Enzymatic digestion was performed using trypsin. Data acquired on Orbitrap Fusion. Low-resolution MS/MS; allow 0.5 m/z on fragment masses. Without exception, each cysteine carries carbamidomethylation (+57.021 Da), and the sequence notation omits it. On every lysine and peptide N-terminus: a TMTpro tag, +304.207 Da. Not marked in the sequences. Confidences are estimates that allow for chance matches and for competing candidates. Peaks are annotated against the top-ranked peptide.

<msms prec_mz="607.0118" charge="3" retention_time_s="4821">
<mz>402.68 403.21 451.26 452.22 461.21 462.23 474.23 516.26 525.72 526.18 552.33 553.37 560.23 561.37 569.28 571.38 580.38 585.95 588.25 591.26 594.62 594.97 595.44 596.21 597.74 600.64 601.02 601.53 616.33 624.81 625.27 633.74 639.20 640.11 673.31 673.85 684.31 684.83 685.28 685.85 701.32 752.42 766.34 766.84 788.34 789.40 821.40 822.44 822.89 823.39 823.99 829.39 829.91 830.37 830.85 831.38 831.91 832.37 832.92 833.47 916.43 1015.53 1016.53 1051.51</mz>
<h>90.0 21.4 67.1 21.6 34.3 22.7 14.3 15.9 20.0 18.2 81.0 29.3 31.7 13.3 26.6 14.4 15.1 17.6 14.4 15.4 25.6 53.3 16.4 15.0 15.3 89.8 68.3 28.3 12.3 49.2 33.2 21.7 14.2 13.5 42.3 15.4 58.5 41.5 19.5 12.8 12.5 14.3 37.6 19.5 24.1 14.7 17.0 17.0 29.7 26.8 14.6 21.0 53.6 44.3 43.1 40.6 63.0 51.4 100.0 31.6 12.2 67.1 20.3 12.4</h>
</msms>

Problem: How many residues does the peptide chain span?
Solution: 12 amino acid residues.

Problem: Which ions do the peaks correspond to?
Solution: 402.68 [b4²⁺], 601.02 [p-H2O³⁺], 1015.53 [y8], 673.31 [b9²⁺], 766.34 [b10²⁺], 560.23 [b7²⁺], 822.89 [b11²⁺], 788.34 [y6], 1016.53 [y8+i], 516.26 [b6²⁺], 789.40 [y6+i], 588.25 [y4], 474.23 [y3], 701.32 [y5 or y11²⁺], 616.33 [b8²⁺], 916.43 [y7]

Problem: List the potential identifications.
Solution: {"LRDDVQSINWLR": 0.99}

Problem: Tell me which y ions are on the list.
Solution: y3, y4, y6, y7 and y8.